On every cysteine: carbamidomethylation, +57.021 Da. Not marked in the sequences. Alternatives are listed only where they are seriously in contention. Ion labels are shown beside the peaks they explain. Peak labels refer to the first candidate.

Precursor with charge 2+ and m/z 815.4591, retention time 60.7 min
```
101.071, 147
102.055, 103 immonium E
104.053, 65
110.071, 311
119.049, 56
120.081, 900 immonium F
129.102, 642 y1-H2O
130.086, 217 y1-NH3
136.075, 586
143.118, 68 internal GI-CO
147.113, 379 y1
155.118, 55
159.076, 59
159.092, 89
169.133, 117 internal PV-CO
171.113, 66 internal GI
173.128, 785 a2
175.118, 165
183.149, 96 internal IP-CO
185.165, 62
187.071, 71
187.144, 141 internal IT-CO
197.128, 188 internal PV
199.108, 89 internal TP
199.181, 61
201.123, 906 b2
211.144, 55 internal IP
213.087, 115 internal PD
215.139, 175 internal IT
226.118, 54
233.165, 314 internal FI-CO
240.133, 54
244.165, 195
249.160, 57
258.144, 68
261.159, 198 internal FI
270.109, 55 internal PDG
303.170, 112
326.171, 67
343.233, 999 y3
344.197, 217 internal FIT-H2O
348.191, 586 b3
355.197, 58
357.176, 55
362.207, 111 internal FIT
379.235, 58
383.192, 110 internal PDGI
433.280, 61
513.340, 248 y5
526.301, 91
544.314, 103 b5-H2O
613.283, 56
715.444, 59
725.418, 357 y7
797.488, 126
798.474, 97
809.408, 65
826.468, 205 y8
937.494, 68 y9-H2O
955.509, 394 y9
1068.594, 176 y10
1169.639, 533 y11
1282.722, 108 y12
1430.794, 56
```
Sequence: TVFITIETPDGIPVK - very strong, 99%
Mods: none; Formula: C76H124N16O23; Precursor mass error: +0.7 ppm; Intensity explained: 76%; Backbone bonds with an ion: 10 of 14; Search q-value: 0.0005; Species: Bos taurus; Measured neutral mass: 1628.904 Da; Peptide ends: one end was not made by the enzyme; Residues whose order the peaks leave open: T1-V2, P9-D10, G11-I12, P13-V14

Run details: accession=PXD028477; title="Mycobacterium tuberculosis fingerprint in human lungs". Species in the dataset: Homo sapiens and Mycobacterium tuberculosis H37Rv. Proof-of-concept study testing whether pulmonary tuberculosis can be diagnosed from exhaled breath condensate (EBC) by detecting Mycobacterium tuberculosis lipids, lipoarabinomannan and proteins. Label-free proteomics compared individual EBCs from smear-positive adult TB patients and culture- or smear-positive children with healthy adults, healthy children and adults with bacterial pneumonia, and followed some children during anti-TB treatment. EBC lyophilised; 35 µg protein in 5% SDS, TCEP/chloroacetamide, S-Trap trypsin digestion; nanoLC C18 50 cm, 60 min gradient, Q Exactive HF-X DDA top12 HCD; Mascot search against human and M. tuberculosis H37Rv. Sample conditions: material: exhaled breath condensate; extract: total protein, trypsin digest. The peptides result from digestion with trypsin. Instrument | Q Exactive HF-X.